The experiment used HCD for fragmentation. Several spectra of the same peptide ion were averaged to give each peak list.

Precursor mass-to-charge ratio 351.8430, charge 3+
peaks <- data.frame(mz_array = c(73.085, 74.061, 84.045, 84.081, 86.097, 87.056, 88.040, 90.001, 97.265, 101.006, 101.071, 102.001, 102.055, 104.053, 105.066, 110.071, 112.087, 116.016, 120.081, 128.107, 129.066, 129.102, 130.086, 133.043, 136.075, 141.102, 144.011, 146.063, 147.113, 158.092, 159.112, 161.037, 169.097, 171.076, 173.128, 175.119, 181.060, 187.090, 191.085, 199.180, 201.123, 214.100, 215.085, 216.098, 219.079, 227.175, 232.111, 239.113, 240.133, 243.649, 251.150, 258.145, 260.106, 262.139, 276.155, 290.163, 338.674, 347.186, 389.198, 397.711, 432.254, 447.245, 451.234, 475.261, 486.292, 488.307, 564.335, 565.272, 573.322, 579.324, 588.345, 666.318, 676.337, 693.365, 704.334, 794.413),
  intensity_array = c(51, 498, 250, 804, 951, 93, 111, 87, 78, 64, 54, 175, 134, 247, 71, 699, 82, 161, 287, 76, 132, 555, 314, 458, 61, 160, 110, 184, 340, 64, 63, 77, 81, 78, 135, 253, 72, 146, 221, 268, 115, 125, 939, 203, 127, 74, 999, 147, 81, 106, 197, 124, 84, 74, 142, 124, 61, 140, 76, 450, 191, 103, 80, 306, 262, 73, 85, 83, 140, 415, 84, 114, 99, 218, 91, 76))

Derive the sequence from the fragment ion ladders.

Neutral mass 1052.507 Da (precursor m/z 351.8430, 3+).

y series from the C-terminal end, starting value H2O + H+ (19.018):
y1 147.113: +128.095 = K
y2 276.155: +129.042 = E
y3 432.254: +156.099 = R
y4 579.324: +147.070 = F
y5 693.365: +114.041 = N
y6 794.413: +101.048 = T
From the last y ion up to MH+: 259.10 = tentatively C + R, or M + Q, order unknown

The steps fix <259.10>TNFREK, where a mass stands for residues that they leave open.

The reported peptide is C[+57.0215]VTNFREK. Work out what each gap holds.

259.10 Da is C[+57.0215]V, whose residues add up to 259.099.
Whole peptide: calculated 1052.507 Da, measured 1052.507.

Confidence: high, 99%
Ion assignments:
* 232.111 = a2
* 84.081 = imm K-NH3
* 129.102 = y1-H2O
* 74.061 = y1^2
* 133.043 = a1
* 397.711 = y6^2
* 579.324 = y4
* 147.113 = y1
* 130.086 = y1-NH3
* 120.081 = imm F
* 84.045 = imm E-H2O
* 693.365 = y5
* 432.254 = y3
* 276.155 = y2
* 347.186 = y5^2
* 102.055 = imm E
* 290.163 = y4^2
* 258.145 = y2-H2O
* 447.245 = y7^2
* 676.337 = y5-NH3
* 87.056 = imm N
* 260.106 = b2
* 112.087 = imm R-NH3
* 389.198 = y6-NH3^2
* 794.413 = y6
* 338.674 = y5-NH3^2